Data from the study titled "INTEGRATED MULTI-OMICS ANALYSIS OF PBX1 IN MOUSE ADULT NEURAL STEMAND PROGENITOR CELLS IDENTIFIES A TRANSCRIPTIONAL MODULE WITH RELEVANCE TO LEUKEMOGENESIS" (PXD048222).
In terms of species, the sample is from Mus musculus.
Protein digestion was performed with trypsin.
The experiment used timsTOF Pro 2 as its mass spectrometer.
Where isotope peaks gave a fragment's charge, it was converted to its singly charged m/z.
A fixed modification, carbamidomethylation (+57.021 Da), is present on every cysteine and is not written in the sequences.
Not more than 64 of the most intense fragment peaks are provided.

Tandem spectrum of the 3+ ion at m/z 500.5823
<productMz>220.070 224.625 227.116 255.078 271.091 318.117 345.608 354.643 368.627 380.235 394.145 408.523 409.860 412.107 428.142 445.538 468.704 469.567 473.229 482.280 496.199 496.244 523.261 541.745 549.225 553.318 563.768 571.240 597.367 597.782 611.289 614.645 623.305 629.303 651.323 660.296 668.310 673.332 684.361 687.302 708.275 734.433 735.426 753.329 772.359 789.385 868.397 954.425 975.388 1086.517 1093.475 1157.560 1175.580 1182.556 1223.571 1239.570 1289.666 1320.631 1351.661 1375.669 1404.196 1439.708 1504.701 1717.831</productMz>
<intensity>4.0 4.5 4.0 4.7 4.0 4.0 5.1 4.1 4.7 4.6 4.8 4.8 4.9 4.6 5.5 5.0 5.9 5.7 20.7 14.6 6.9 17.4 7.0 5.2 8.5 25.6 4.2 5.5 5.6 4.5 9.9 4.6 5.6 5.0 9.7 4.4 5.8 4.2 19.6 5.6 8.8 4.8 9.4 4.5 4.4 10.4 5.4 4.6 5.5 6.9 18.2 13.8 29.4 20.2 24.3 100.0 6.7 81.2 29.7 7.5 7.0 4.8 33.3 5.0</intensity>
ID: FLGGDM[+15.9949]EHTHLVK
Conf.: very likely
Modifications: oxidation on M6; Elemental formula: C66H102N18O20S; Calculated mass: 1498.7238 Da; Mass error: +0.8 ppm; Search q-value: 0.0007
Ion assignments: 571.240: b10^2, 597.367: y5, 611.289: y11-18^2, 668.310: b12-18^2, 734.433: y6, 1175.580: y11-64, 1182.556: y10, 1239.570: y11